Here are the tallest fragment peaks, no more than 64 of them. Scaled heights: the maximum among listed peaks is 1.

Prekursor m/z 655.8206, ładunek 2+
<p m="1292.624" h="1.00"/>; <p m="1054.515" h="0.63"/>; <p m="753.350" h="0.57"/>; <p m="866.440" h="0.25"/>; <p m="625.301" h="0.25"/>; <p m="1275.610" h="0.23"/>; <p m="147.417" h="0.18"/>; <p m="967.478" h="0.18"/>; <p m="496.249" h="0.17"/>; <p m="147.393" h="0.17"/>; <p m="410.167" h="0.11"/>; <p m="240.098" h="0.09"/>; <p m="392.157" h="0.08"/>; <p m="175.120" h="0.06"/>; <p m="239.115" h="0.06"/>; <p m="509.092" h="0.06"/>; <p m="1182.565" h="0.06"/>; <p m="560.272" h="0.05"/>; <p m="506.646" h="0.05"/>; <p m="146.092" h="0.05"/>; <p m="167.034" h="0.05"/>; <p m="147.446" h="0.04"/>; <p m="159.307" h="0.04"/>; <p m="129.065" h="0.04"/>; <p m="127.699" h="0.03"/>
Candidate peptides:
1. QQSTLQETYGR (99%)
Modified residues: none
Elemental formula: C54H87N17O21
Precursor mass error: +0.3 ppm
Matched intensity: 52%
Bond coverage: 8 of 10
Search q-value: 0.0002
From protein: Vacuolar protein sorting-associated protein 16 homolog (LOC113505783, A0A7E5WW71)
Position in protein: 667-677
Taxon: Trichoplusia ni
Measured neutral mass: 1309.627 Da
Order not shown by the fragments: T8-G10
Peaks accounted for:
m/z 175.120: y(1)
m/z 239.115: b(2)-18
m/z 240.098: b(2)-17
m/z 496.249: y(4)
m/z 625.301: y(5)
m/z 753.350: y(6)
m/z 866.440: y(7)
m/z 967.478: y(8)
m/z 1054.515: y(9)
m/z 1182.565: y(10)

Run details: Species in the dataset: Spodoptera frugiperda and Trichoplusia ni. Recorded for this sample: strain: High Five; material: cells; extract: tryptic peptides, high pH reversed-phase prefractionated; method: MaxQuant Andromeda peak list, HCD FTMS. The protease used was trypsin. Where isotope peaks gave a fragment's charge, it was converted to its singly charged m/z.